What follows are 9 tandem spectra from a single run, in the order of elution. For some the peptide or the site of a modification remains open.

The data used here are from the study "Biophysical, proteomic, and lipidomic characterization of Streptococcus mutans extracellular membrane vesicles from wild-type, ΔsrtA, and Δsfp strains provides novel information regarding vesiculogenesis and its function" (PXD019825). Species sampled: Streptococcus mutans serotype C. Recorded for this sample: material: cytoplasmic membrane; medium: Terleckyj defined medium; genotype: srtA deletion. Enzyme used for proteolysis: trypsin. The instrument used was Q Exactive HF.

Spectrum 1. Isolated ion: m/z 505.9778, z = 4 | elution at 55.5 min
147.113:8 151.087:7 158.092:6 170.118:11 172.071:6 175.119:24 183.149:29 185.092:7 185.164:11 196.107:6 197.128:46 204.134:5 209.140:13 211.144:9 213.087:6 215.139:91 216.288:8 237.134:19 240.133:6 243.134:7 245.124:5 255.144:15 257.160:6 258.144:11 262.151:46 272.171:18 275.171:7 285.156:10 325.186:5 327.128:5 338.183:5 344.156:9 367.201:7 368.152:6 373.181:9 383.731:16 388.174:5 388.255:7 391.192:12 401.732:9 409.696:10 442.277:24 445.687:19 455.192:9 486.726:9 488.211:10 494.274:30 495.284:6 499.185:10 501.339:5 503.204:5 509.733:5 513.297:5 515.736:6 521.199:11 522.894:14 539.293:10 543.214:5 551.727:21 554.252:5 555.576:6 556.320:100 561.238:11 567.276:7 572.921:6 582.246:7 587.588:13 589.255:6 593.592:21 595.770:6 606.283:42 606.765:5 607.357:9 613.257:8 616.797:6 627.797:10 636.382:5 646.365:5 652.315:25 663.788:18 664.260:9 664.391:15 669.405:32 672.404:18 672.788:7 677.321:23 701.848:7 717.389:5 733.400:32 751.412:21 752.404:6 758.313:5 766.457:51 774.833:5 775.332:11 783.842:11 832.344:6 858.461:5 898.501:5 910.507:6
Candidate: EIPDGGQVAIPNDATNESR + a calcium ion in place of two protons (+37.947 Da) (site open) (90%)
Species: Streptococcus mutans
Peak annotations: y1-NH3+ at 158.092; y1+ at 175.119; a2+ at 215.139; b2+ at 243.134; y2-NH3+ at 245.124; y2+ at 262.151; int(GQV) at 285.156; int(IPN) at 325.186; int(PDGG) at 327.128; y3-H2O+ at 373.181; y3+ at 391.192; y4-NH3+ at 488.211; y9++ at 521.199; int(PDGGQV) at 554.252; y5-NH3+ at 589.255; y5+ at 606.283; y11++ at 613.257; y6+ at 677.321; y15-H2O++ at 774.833; y15-NH3++ at 775.332; y15++ at 783.842; y16-H2O++ at 832.344

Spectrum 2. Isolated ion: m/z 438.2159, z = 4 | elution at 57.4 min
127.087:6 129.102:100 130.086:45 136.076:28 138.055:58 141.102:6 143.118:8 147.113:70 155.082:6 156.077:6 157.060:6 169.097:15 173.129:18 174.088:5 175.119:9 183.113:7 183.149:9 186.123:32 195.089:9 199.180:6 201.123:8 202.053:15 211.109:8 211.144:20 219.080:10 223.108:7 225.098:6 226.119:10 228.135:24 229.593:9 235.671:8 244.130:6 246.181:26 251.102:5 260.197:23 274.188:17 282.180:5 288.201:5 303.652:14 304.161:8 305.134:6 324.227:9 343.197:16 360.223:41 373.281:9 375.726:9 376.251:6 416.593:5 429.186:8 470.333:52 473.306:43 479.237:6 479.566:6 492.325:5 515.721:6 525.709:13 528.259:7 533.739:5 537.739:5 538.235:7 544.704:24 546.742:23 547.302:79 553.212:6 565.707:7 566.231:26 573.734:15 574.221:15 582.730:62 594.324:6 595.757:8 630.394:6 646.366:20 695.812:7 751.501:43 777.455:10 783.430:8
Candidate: NSLSHNLSTGDLLNVK with a calcium ion in place of two protons (+37.947 Da) (unlocalised) (40%)
Peak annotations: y1-H2O+ at 129.102; y1-NH3+ at 130.086; y1+ at 147.113; a2+ at 174.088; y2+ at 246.181; y3-NH3+ at 343.197; y3+ at 360.223; y4+ at 473.306; y13+++ at 479.237; b11-H2O++ at 573.734; b11-NH3++ at 574.221; b11++ at 582.730; b13++ at 695.812

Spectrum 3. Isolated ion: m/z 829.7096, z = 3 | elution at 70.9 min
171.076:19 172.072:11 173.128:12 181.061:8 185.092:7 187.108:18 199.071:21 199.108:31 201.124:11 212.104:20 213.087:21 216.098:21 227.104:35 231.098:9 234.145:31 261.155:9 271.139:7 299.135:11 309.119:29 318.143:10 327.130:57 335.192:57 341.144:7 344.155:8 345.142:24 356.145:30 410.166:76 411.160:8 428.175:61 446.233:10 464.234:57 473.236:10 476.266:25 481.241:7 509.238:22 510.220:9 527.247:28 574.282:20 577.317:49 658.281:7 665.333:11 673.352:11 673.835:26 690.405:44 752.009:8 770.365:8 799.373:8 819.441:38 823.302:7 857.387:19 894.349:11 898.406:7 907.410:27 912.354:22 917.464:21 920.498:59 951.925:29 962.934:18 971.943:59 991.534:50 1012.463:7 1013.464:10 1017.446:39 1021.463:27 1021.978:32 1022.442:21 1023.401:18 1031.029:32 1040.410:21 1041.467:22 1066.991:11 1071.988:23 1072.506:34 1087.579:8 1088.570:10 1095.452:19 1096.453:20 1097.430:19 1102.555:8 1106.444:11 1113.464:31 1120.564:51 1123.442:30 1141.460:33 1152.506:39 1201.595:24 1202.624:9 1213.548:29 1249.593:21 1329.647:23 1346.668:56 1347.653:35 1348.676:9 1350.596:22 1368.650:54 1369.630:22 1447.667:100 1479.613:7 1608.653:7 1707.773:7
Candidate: ESQTVETDQTPEEATEIIETSK plus a sodium ion in place of a proton (+21.982 Da), site not determined (90%)
Species: Streptococcus mutans
Peak annotations: int(TV-CO) at 173.128; b2-H2O+ at 199.071; int(TP) at 199.108; int(TV) at 201.124; int(ET-H2O) at 213.087; int(SQ) at 216.098; int(PE) at 227.104; int(ET) at 231.098; y2+ at 234.145; b3-H2O+ at 327.130; y3+ at 335.192; b3+ at 345.142; int(PEE) at 356.145; b4-H2O+ at 428.175; y4-H2O+ at 446.233; y4+ at 464.234; b5-H2O+ at 527.247; y5+ at 577.317; y12-NH3++ at 665.333; y12++ at 673.835; y6+ at 690.405; y7+ at 819.441; b8-H2O+ at 894.349; y16-H2O++ at 898.406; y16++ at 907.410; b8+ at 912.354; y8+ at 920.498; y17-H2O++ at 962.934; y17++ at 971.943; y9+ at 991.534; y18-H2O++ at 1012.463; y18++ at 1021.463; b9-NH3+ at 1023.401; b9+ at 1040.410; y19++ at 1071.988; y10-H2O+ at 1102.555; a10+ at 1113.464; y10+ at 1120.564; b10-H2O+ at 1123.442; b10+ at 1141.460; y11+ at 1249.593; y12-NH3+ at 1329.647; y12+ at 1346.668

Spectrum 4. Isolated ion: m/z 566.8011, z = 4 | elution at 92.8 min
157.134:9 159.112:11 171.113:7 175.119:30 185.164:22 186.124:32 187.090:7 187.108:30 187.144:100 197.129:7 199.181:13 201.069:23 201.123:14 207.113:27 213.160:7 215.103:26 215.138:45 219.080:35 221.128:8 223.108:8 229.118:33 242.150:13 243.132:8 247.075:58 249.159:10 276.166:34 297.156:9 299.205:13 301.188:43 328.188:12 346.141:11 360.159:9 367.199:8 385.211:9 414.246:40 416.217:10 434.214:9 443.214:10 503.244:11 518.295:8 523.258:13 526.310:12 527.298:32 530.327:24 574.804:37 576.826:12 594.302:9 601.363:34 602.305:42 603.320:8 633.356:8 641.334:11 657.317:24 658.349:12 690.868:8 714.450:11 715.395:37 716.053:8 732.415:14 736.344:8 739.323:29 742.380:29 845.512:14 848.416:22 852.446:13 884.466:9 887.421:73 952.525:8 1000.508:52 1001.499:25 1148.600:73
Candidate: MDVIDMIGKIPAQHIVSN[Deamidated]GPK (90%)
Bond coverage: 9 of 20
Species: Streptococcus mutans
Peak annotations: a2+ at 219.080; b2+ at 247.075; int(PAQ) at 297.156; int(IGK) at 299.205; y3+ at 301.188; int(DVI) at 328.188; b3+ at 346.141; int(IDM) at 360.159; y4+ at 416.217; int(PAQH) at 434.214; int(DVID) at 443.214; y5+ at 503.244; y11++ at 574.804; y6+ at 602.305; y7+ at 715.395; y8+ at 852.446; y11+ at 1148.600

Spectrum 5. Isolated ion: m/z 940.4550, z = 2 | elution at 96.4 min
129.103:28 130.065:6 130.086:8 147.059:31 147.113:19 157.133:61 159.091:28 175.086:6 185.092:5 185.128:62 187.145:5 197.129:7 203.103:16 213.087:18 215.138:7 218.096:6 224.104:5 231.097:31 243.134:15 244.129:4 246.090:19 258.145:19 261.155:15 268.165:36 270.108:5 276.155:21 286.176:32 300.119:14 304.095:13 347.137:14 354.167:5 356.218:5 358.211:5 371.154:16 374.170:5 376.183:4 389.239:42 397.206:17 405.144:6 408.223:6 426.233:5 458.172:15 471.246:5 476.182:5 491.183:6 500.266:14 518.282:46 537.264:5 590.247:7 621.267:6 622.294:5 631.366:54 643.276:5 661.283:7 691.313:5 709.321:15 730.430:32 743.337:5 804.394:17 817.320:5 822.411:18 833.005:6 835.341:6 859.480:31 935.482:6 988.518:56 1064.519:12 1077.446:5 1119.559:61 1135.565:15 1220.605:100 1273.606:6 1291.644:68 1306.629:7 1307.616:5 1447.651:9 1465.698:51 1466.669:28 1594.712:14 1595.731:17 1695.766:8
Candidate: ALTEC[Propionamide]ATMEEVLELEK (90%)
Bond coverage: 14 of 15
Species: Streptococcus mutans
Peak annotations: y1-H2O+ at 129.103; y1-NH3+ at 130.086; y1+ at 147.113; a2+ at 157.133; b2+ at 185.128; int(LT-CO) at 187.145; int(LT-H2O) at 197.129; int(TE-CO) at 203.103; int(TE-H2O) at 213.087; int(LT) at 215.138; int(C[Propionamide]A-CO) at 218.096; int(TE) at 231.097; int(LE) at 243.134; int(C[Propionamide]A) at 246.090; y2-H2O+ at 258.145; b3-H2O+ at 268.165; y2+ at 276.155; b3+ at 286.176; int(EC[Propionamide]) at 304.095; int(C[Propionamide]AT) at 347.137; int(LEL) at 356.218; y3+ at 389.239; b4-H2O+ at 397.206; int(TEC[Propionamide]) at 405.144; int(EEVL) at 471.246; int(TEC[Propionamide]A) at 476.182; int(TMEE) at 491.183; y4-H2O+ at 500.266; y4+ at 518.282; y5+ at 631.366; y6+ at 730.430; b7-H2O+ at 743.337; y7+ at 859.480; y8+ at 988.518; y9+ at 1119.559; y10+ at 1220.605; y11+ at 1291.644; y12+ at 1465.698; y14+ at 1695.766

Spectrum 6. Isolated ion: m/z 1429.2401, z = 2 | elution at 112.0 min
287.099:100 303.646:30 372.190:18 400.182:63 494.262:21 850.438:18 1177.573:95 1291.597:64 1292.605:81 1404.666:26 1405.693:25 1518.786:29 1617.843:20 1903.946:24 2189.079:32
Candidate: NGDIVAVNGITGQVIIN[Deamidated]PTEDQIAEFK isolated at M+1 (90%)
Bond coverage: 10 of 26
Species: Streptococcus mutans
Peak annotations: b3+ at 287.099; a4+ at 372.190; b4+ at 400.182; y4+ at 494.262; y7+ at 850.438; y10+ at 1177.573; y11+ at 1292.605; y12+ at 1405.693; y13+ at 1518.786; y14+ at 1617.843; y17+ at 1903.946

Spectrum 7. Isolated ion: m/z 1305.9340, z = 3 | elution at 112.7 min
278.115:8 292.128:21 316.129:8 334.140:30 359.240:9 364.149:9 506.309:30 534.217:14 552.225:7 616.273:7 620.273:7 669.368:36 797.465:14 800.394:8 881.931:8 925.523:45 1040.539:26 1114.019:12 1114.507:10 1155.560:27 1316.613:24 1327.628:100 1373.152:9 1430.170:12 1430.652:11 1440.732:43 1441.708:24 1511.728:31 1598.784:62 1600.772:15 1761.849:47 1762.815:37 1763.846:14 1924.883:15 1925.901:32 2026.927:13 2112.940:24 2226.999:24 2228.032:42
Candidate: YSTAEYNNLDIYQIN[Deamidated]STYYSALGDDDQKYFLAR (45%) / YSTAEYNNLDIYQ[Deamidated]INSTYYSALGDDDQKYFLAR (20%)
Peak annotations under the best match: int(YN) at 278.115; int(YQ) at 292.128; b3-H2O+ at 334.140; y3+ at 359.240; int(AEY) at 364.149; y4+ at 506.309; b5-H2O+ at 534.217; b5+ at 552.225; y5+ at 669.368; y6+ at 797.465; y7+ at 925.523; y8+ at 1040.539; y19++ at 1114.507; y9+ at 1155.560; y22++ at 1316.613; y11+ at 1327.628; y23++ at 1373.152; y24++ at 1430.652; y12+ at 1440.732; y13+ at 1511.728; y14+ at 1598.784; y15+ at 1761.849; y16+ at 1924.883; y16+ 13C at 1925.901; y19+ at 2228.032

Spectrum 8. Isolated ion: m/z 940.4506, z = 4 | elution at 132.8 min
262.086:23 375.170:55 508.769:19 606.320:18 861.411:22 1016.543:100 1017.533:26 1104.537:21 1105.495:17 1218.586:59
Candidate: M[Oxidation]NIYDQLQAVEDRYEELGELLSDPDVVSDTKR isolated at M+2 (40%) / M[Oxidation]NIYDQLQ[Deamidated]AVEDRYEELGELLSDPDVVSDTKR isolated at M+1 (10%) / M[Oxidation]NIYDQ[Deamidated]LQAVEDRYEELGELLSDPDVVSDTKR isolated at M+1 (10%)
Peak annotations under the best match: b2+ at 262.086; b3+ at 375.170; y9++ at 508.769; y5+ at 606.320; y9+ at 1016.543; y11+ at 1218.586

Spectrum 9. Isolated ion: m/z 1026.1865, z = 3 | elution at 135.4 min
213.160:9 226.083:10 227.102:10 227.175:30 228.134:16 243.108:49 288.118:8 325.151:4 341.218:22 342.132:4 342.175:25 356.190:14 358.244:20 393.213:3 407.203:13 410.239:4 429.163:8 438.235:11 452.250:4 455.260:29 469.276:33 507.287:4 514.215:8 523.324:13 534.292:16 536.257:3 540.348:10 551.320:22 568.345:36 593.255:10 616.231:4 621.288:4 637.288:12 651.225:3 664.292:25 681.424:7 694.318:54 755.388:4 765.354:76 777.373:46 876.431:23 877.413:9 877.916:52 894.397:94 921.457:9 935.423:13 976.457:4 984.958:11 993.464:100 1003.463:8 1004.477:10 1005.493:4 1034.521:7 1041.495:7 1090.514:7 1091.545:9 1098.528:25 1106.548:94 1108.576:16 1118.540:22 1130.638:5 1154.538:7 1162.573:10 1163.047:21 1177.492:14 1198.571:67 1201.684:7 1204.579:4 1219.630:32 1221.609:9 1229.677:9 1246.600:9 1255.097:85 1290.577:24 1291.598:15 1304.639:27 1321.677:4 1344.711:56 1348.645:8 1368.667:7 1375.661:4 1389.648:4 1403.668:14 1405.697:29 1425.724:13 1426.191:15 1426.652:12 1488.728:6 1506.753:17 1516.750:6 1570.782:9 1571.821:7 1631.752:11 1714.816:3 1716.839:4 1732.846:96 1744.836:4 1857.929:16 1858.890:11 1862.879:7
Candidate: LLNQVIAENLVDPETGEILVEAGTEMTR plus a sodium ion in place of a proton (+21.982 Da), site not determined (90%)
Species: Streptococcus mutans
Peak annotations: int(VI) at 213.160; int(PE) at 227.102; b2+ at 227.175; int(LN) at 228.134; int(NQ) at 243.108; int(ETG) at 288.118; b3+ at 341.218; int(NQV) at 342.175; int(LNQ) at 356.190; y3+ at 407.203; b4-NH3+ at 452.250; int(LNQV) at 455.260; b4+ at 469.276; int(PETGE) at 514.215; y4+ at 536.257; a5+ at 540.348; b5-NH3+ at 551.320; b5+ at 568.345; y5+ at 637.288; b6+ at 681.424; y6+ at 694.318; y7+ at 765.354; y8+ at 894.397; y17++ at 935.423; y18++ at 984.958; y9+ at 993.464; y19++ at 1041.495; y20++ at 1098.528; y10+ at 1106.548; y21-NH3++ at 1154.538; y21++ at 1163.047; y22++ at 1198.571; y11+ at 1219.630; y23-NH3++ at 1246.600; y23++ at 1255.097; y24++ at 1304.639; b12+ at 1344.711; y25++ at 1368.667; y13+ at 1405.697; y14-H2O+ at 1488.728; y14+ at 1506.753; y16-H2O+ at 1714.816; y16+ at 1732.846; b17+ at 1857.929